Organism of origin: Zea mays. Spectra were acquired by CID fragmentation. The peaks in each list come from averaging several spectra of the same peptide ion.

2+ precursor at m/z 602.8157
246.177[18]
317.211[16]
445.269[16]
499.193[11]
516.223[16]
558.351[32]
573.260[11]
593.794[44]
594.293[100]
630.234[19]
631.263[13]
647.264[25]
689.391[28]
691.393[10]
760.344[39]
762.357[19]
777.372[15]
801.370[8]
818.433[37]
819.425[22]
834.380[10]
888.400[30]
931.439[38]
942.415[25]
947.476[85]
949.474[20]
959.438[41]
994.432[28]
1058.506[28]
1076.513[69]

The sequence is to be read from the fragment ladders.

The precursor ion at m/z 602.8157 carries charge 2+, so its neutral mass is 1203.617 Da.

y ions in order from the C-terminus, measured from water plus a proton (19.018):
y2 246.177: +227.159 = possibly K + V
y3 317.211: +71.034 = A
y4 445.269: +128.058 = Q
y5 558.351: +113.082 = L/I
y6 689.391: +131.040 = M
y7 818.433: +129.042 = E
y8 947.476: +129.043 = E
y9 1076.513: +129.037 = E
Beyond the last y ion, up to the whole peptide (MH+): 128.11 = K

The b series is read from the N-terminus and starts from a proton (1.007):
b? 516.223: +515.216 = a stretch of undetermined residues
b? 647.264: +131.041 = M
b? 760.344: +113.080 = L/I
b? 888.400: +128.056 = Q
b? 959.438: +71.038 = A
b? 1058.506: +99.068 = V
Whole peptide (MH+, less water) minus the last b ion: 128.11 = K

Peptide matched to the spectrum: KEEEMLQAVK, computed mass 1203.617 Da. The mass differences alone cannot distinguish L from I.

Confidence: very strong
Explained peaks:
246.177  y2+
317.211  y3+
445.269  y4+
499.193  b4-NH3+
516.223  b4+
558.351  y5+
594.293  precursor-NH3++
630.234  b5-NH3+
647.264  b5+
689.391  y6+
760.344  b6+
818.433  y7+
819.425  y7+ isotope
888.400  b7+
931.439  a8+
942.415  b8-NH3+
947.476  y8+
959.438  b8+
1058.506  b9+
1076.513  y9+